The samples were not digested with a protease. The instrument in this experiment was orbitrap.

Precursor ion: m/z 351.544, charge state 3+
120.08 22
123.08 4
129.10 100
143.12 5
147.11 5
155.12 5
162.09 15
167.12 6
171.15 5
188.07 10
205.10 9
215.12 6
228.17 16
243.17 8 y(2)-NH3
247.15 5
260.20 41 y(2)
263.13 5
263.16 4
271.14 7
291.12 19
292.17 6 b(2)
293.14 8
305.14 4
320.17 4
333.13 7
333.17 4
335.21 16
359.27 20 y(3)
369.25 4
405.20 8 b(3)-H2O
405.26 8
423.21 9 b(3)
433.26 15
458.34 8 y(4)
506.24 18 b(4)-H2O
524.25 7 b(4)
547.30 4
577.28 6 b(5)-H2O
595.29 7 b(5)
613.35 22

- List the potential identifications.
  {"KYMTAVVKL": "secure"}